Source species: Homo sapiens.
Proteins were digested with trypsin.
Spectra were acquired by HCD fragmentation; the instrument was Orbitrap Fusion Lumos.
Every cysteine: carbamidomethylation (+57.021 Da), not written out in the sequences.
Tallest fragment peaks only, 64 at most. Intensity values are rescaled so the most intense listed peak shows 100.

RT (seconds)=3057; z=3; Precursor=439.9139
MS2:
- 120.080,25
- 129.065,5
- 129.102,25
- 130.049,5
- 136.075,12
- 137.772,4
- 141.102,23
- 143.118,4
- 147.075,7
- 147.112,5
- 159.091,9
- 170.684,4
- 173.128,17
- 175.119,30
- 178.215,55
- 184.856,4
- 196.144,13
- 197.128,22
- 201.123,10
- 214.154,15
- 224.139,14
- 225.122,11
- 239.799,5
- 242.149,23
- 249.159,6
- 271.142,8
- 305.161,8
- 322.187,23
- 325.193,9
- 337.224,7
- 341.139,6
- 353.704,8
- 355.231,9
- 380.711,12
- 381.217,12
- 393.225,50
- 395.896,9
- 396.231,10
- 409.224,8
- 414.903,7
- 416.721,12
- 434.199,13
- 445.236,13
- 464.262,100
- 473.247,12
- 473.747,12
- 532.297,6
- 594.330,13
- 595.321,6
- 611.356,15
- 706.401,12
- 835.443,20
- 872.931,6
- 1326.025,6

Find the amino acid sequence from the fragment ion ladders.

A neutral mass of 1316.720 Da follows from the precursor at m/z 439.9139 with charge 3+.

Beginning at water plus a proton (19.018), read the y ions from the C-terminus:
y1 175.119: +156.101 = R
y2 322.187: +147.068 = F
y3 393.225: +71.038 = A
y4 464.262: +71.037 = A
y? 706.401: +242.139 = tentatively E + L/I, or K + N, order unknown
y? 835.443: +129.042 = E
Subtracting the last y ion from MH+: 482.28 = a gap of unknown composition

The b series is read from the N-terminus and starts from a proton (1.007):
b2 242.149: +241.142 = tentatively L/I + Q, order unknown
b3 355.231: +113.082 = L/I

Joining the ladders at b 355.231 and y 835.443: 128.06 = Q

Result: {241.142}LQE{242.139}AAFR, incomplete where a mass is shown. I and L are not distinguished.

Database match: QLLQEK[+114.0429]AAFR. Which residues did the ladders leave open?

QL accounts for the 241.142 gap (calc. 241.143).
K[+114.0429] accounts for the 242.139 gap (calc. 242.138).
The peptide's calculated mass is 1316.720 Da.

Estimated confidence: 99%
Fragment assignments: 175.119 y1; 322.187 y2; 393.225 y3; 464.262 y4; 706.401 y5; 353.704 y5++; 835.443 y6; 242.149 b2; 355.231 b3; 305.161 y2-NH3; 409.224 y6-H2O++; 473.247 y7-H2O++; 473.747 y7-NH3++; 224.139 b2-H2O; 225.122 b2-NH3; 337.224 b3-H2O; 594.330 b5-H2O; 214.154 a2; 120.080 immonium F